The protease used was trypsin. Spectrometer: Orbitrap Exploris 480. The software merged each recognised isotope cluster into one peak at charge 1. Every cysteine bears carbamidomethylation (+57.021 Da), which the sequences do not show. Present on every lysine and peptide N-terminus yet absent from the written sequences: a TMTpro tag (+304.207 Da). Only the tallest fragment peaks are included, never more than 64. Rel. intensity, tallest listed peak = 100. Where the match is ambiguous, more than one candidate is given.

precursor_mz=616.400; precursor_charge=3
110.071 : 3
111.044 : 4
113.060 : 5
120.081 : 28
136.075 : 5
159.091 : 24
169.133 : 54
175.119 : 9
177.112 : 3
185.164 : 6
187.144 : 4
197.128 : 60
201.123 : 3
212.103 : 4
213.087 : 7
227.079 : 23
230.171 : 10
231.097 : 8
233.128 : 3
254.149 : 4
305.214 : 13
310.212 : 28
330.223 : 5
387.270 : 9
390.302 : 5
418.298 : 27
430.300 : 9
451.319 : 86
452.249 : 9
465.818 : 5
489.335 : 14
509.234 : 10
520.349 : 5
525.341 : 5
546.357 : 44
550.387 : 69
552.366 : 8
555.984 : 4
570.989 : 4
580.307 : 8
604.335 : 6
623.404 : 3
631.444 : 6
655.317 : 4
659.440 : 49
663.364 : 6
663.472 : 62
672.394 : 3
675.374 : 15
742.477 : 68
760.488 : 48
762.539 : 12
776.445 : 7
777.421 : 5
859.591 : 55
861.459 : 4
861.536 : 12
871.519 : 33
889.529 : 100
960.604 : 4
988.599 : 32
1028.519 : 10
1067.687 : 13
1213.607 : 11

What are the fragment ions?
y1 +K at 451.319; y2 +V at 550.387; y3 +L at 663.472; y4 +V at 762.539; y5 +P at 859.591; y5^2 at 430.300; b1 +L at 418.298; b2 +A at 489.335; b3 +G at 546.357; b4 +L at 659.440; b5 +T at 760.488; b6 +E at 889.529; b7 +V at 988.599; b5-H2O at 742.477; b6-H2O at 871.519; a1 at 390.302; a4 at 631.444; a6 at 861.536; a7 at 960.604; internal-VP-CO at 169.133; internal-VP at 197.128; internal-TE-H2O at 213.087; internal-TE at 231.097; internal-PVL at 310.212; cleaved tag at 305.214

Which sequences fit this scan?
LAGLTEVPVLVK (confidence 99%)

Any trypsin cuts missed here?
Count: 0.

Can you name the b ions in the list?
b1, b2, b3, b4, b5, b6 and b7.

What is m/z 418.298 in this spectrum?
m/z 418.298 = b1; the first residue (L), charge 1+.

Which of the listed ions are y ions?
y1, y2, y3, y4 and y5.